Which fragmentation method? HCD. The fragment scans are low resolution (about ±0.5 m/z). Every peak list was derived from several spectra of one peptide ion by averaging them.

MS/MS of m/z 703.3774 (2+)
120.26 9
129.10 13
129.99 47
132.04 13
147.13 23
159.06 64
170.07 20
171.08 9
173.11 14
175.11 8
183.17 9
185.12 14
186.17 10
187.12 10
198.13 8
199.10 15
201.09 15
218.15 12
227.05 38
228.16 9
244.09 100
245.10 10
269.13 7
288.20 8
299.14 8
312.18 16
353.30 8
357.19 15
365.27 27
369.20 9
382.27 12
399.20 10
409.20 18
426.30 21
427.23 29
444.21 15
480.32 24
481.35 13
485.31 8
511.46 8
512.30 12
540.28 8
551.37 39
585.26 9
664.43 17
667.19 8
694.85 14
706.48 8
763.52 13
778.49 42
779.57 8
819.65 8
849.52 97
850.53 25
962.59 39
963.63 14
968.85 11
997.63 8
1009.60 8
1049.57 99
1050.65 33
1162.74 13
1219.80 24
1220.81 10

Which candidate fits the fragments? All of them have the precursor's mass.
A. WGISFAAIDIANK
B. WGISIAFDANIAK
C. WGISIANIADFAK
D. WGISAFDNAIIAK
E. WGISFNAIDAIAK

Candidate C, WGISIANIADFAK. Matched b and y ions by option: 9 for A, 12 for B, 16 for C, 10 for D and 10 for E.

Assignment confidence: secure, 99%
Peaks accounted for: 120.26 -> imm. F, 129.10 -> y1-H2O, 147.13 -> y1, 201.09 -> y2-NH3, 218.15 -> y2, 244.09 -> b2, 357.19 -> b3, 365.27 -> y3, 426.30 -> b4-H2O, 444.21 -> b4, 480.32 -> y4, 540.28 -> b5-NH3, 551.37 -> y5, 664.43 -> y6, 778.49 -> y7, 779.57 -> y7 iso1, 849.52 -> y8, 850.53 -> y8 iso1, 962.59 -> y9, 963.63 -> y9 iso1, 1049.57 -> y10, 1050.65 -> y10 iso1, 1162.74 -> y11, 1219.80 -> y12, 1220.81 -> y12 iso1